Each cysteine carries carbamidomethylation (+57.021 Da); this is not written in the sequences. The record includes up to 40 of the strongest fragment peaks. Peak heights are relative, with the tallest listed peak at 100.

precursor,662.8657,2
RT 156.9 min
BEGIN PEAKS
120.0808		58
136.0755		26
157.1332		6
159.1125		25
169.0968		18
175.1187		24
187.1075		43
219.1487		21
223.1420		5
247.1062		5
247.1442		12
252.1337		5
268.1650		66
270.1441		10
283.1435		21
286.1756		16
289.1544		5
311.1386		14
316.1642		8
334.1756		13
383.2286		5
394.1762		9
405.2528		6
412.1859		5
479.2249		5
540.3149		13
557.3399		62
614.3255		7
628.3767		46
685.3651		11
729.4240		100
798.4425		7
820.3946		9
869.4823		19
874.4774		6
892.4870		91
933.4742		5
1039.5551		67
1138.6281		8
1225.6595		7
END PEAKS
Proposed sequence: VSVFYTAPTAIR, probability 0.99
PTMs: none
Formula: C62H97N15O17
Monoisotopic mass: 1323.7187 Da
Explained intensity: 90%
Protein's organism: Bordetella bronchiseptica
Peak labels: [(120.08, "imm(F)"), (136.08, "imm(Y)"), (159.11, "a2"), (169.10, "b2-H2O"), (175.12, "y1"), (187.11, "b2"), (219.15, "int VF-CO"), (247.14, "int VF"), (252.13, "int TAP-H2O"), (268.17, "b3-H2O"), (270.14, "int TAP"), (283.14, "int FY-CO"), (286.18, "b3"), (311.14, "int FY"), (316.16, "int SVF-H2O"), (334.18, "int SVF"), (383.23, "int PTAI"), (394.18, "int FYT-H2O"), (412.19, "int FYT"), (540.31, "y5-NH3"), (557.34, "y5"), (628.38, "y6"), (729.42, "y7"), (874.48, "y8-H2O"), (892.49, "y8"), (1039.56, "y9"), (1138.63, "y10"), (1225.66, "y11")]
Probable second peptide in the scan: RTQLDALAIAIGTSHGAYK, charge 3, m/z 662.70; its peaks: b5 614.33, b6 685.37, b7 798.44, y8 820.39, b8 869.48, y9 933.47

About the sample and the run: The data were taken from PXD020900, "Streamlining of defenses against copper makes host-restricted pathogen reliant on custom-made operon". The specimen is from Bordetella bronchiseptica. Sample details: material: cells; medium: Stainer-Scholte medium. Cleavage enzyme: trypsin. Run on Q Exactive.